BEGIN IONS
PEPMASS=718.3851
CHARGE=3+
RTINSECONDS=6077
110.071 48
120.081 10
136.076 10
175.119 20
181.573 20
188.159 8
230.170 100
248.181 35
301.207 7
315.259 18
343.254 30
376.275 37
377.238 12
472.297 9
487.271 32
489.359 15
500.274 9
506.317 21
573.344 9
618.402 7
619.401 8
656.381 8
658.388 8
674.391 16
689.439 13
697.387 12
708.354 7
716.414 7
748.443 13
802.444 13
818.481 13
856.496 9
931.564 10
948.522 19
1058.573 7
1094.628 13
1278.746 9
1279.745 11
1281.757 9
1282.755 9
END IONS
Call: [TMT6plex]-AADLRQDFNLM[Oxidation]EQK[TMT6plex]
Reliability: 90%
Modifications: a TMT 6/10/11-plex tag on the N-terminus, oxidation on M11 and a TMT 6/10/11-plex tag on K14
Formula: C87[13C]8H155N23[15N]2O29S
Calculated monoisotopic mass: 2152.1352 Da
Precursor mass error: -0.8 ppm
Share of listed intensity explained: 30%
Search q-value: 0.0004
Source protein: Beta-adducin (Add2, Q9QYB8)
Species: Mus musculus
Measured neutral mass: 2152.133 Da
Residues the ladder does not order: A2-D3, L4-D7, F8-Q13
Assigned peaks:
- 376.275: y1
- 301.207: b1
- 487.271: b3
- 500.274: b7++
- 716.414: y4-CH4SO
- 120.081: immonium F
- 230.170: tag ion

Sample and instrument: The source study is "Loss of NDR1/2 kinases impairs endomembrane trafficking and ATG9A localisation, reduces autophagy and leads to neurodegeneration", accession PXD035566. Source species: Mus musculus. The study asks how loss of the kinases NDR1 and NDR2 in neurons affects brain proteostasis, endocytosis and autophagy. Hippocampi from five neuron-specific Ndr1/2 double knockout mice and five control littermates at postnatal day 20 were TMT 10-plex labelled and analysed for total proteome and phosphoproteome. Only two runs are deposited: one high-pH fraction of the total proteome acquired with two fragmentation methods. Digestion protease: trypsin. Data were collected with HCD fragmentation on Orbitrap Eclipse.